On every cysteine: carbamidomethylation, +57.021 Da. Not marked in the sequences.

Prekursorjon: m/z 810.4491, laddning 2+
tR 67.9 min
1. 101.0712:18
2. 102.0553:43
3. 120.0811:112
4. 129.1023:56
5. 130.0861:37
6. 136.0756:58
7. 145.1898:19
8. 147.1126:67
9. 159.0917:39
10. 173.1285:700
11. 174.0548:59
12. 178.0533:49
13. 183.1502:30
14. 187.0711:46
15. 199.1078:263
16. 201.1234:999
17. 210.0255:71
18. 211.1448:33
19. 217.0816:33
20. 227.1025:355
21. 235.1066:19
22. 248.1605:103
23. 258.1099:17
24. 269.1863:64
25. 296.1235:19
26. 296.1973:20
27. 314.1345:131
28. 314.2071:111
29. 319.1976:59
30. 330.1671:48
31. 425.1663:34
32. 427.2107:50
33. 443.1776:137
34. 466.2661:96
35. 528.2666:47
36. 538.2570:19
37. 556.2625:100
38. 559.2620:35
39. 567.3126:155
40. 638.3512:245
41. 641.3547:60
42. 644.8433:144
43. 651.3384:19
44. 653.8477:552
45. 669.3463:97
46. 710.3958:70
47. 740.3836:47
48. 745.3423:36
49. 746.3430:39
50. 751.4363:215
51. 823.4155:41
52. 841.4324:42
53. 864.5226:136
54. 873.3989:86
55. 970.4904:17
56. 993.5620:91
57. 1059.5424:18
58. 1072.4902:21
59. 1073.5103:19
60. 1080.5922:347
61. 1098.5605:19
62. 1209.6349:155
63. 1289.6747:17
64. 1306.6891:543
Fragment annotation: 147.11 = y1, 248.16 = y2, 319.20 = y3, 466.27 = y4, 567.31 = y5, 638.35 = y6, 751.44 = y7, 864.52 = y8, 993.56 = y9, 1080.59 = y10, 1209.63 = y11, 1306.69 = y12, 653.85 = y12^2+, 710.40 = y13^2+, 201.12 = b2, 314.21 = b3, 129.10 = y1-H2O, 130.09 = y1-NH3, 644.84 = y12-H2O^2+, 296.20 = b3-H2O, 173.13 = a2, 183.15 = int. LP-CO, 199.11 = int. PE-CO, 211.14 = int. LP, 217.08 = int. ES, 227.10 = int. PE, 296.12 = int. PES-H2O, 314.13 = int. PES, 330.17 = int. SEL, 443.18 = int. PESE, 556.26 = int. PESEL, 669.35 = int. PESELL, 102.06 = immonium E, 120.08 = immonium F
First choice: SLLPESELLATFATK, near certain, 99%
Chemical formula: C74H122N16O24; Calculated mass: 1618.8818 Da; Precursor mass error: +1.1 ppm; Explained intensity: 85%; Backbone bonds with an ion: 13 of 14; Protein: Laminin subunit alpha 1 (LAMA1, A0ABI7WAH5); Position in protein: 2571-2585; Residues the ladder does not order: S1-L2

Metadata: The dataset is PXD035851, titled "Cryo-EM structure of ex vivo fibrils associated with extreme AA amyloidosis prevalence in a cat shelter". In terms of species, the sample is from Felis catus. The proteins underwent trypsin digestion. How were the spectra acquired? On Q Exactive, using HCD.